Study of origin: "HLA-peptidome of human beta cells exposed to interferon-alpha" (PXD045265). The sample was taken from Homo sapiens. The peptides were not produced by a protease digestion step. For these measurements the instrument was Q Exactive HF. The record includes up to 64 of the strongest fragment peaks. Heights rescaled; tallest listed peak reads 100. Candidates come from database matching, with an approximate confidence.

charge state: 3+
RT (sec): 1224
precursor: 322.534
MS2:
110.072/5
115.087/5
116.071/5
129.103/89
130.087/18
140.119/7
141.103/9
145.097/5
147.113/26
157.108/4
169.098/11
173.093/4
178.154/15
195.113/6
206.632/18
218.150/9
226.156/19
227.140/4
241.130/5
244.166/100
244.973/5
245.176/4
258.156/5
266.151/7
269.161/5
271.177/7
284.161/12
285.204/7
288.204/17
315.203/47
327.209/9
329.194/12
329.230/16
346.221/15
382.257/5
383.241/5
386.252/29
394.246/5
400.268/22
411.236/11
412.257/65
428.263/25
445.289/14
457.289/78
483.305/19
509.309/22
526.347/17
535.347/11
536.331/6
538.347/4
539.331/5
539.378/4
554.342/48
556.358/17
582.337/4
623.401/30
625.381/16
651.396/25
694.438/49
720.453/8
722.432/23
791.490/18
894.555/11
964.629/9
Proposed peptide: ATRKPPAPK [very high]
PTMs: none
Chemical formula: C43H76N14O11
Theoretical neutral mass: 964.5818 Da
Explained intensity: 73%
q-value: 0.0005
Measured neutral mass: 964.580 Da
Order not fixed by the main ion series: none
Assigned peaks: 147.113 = y(1) +K | 244.166 = y(2) +P | 315.203 = y(3) +A | 412.257 = y(4) +P | 206.632 = y(4)^2+ | 509.309 = y(5) +P | 894.555 = y(8) +TRK | 173.093 = b(2) +AT | 329.194 = b(3) +R | 457.289 = b(4) +K | 554.342 = b(5) +P | 651.396 = b(6) +P | 722.432 = b(7) +A | 129.103 = y(1)-18 | 130.087 = y(1)-17 | 226.156 = y(2)-18 | 227.140 = y(2)-17 | 394.246 = y(4)-18 | 536.331 = b(5)-18 | 269.161 = b(5)-17^2+ | 145.097 = a(2) | 526.347 = a(5) | 623.401 = a(6) | 694.438 = a(7) | 141.103 = int. PA-28 | 169.098 = int. PA | 195.113 = int. PP | 258.156 = int. TR | 266.151 = int. PPA | 285.204 = int. RK | 382.257 = int. RKP | 386.252 = int. TRK | 483.305 = int. TRKP